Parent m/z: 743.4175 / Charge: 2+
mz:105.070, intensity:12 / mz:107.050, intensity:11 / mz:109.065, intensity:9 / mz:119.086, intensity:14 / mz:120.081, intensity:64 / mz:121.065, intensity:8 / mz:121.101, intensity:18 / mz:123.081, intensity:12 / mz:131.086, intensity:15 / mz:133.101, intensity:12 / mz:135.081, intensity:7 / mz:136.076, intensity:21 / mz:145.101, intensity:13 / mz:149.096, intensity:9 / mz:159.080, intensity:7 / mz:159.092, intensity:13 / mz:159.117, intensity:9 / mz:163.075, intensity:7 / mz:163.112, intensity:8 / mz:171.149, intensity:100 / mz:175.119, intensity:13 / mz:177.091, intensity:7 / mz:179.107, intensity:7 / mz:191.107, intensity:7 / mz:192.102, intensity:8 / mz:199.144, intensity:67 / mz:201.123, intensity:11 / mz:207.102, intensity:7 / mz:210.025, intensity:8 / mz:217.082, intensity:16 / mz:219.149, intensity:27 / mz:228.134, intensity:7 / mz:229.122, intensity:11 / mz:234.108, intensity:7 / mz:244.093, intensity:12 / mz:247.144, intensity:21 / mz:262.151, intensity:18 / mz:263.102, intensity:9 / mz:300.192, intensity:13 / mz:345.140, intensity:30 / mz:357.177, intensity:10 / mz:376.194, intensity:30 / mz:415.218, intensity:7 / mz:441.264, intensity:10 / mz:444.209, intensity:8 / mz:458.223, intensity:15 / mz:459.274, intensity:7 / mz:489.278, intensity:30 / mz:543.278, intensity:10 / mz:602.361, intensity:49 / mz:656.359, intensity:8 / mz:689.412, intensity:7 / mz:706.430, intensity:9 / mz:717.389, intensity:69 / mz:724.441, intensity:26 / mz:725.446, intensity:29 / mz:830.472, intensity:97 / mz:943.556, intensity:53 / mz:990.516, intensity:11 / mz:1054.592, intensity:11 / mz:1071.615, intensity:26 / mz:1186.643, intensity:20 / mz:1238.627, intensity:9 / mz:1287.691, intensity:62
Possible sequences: {"VVTDQLLDLLNSR": "99%"}
Elemental formula: C64H112N18O22
Error: +0.4 ppm
Residues the ladder does not order: none
Matched peaks: 171.149 [a(2)]; 175.119 [y(1)]; 199.144 [b(2)]; 201.123 [internal VT]; 217.082 [internal TD]; 228.134 [internal LN]; 244.093 [internal DQ]; 262.151 [y(2)]; 300.192 [b(3)]; 345.140 [internal TDQ]; 357.177 [internal DQL]; 376.194 [y(3)]; 415.218 [b(4)]; 444.209 [internal VTDQ]; 458.223 [internal TDQL]; 489.278 [y(4)]; 543.278 [b(5)]; 602.361 [y(5)]; 656.359 [b(6)]; 717.389 [y(6)]; 830.472 [y(7)]; 943.556 [y(8)]; 1054.592 [y(9)-NH3]; 1071.615 [y(9)]; 1186.643 [y(10)]; 1287.691 [y(11)]

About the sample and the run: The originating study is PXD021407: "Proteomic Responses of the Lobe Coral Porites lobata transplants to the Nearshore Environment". Material from Porites lobata was analysed. Reciprocal transplant experiment with lobe coral colonies from a polluted nearshore site and a less polluted offshore site, testing whether the populations are locally adapted. Fragments of three colonies per population were back- or cross-transplanted for 30 days (4 origin-by-site treatments) and the coral host proteome was compared. Sample conditions: material: coral fragment; extract: host S9 post-mitochondrial protein fraction, tryptic digest. Cleavage enzyme: trypsin. Instrument = Q Exactive; fragmentation = HCD.